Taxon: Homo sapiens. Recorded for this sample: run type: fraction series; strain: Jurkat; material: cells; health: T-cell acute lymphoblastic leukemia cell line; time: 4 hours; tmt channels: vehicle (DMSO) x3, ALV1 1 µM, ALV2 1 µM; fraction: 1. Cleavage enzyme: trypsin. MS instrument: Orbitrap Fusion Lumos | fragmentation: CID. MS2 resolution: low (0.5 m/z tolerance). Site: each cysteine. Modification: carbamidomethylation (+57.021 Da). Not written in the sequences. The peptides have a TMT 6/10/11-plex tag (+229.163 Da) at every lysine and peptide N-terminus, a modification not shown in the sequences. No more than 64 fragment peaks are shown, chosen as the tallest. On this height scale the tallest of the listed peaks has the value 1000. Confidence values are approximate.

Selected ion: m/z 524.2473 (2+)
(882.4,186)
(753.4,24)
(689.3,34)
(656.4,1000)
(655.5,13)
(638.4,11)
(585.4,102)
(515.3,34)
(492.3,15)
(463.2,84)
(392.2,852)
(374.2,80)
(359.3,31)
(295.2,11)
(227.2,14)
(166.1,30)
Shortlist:
  EPEAPEM(+15.99) (99%)
PTMs: oxidation on M7
Chemical formula: C41[13C]4H71N8[15N]O17S
Calculated monoisotopic mass: 1046.4793 Da
Mass error: +0.7 ppm
Share of listed intensity explained: 98%
Cleavages seen: 5 of 6
Organism: Homo sapiens
What each peak is: 166.1 is y1; 295.2 is y2; 392.2 is y3; 463.2 is y4; 689.3 is y6; 359.3 is b1; 585.4 is b3; 656.4 is b4; 753.4 is b5; 882.4 is b6; 374.2 is y3-H2O; 638.4 is b4-H2O; 515.3 is precursor-H2O 2+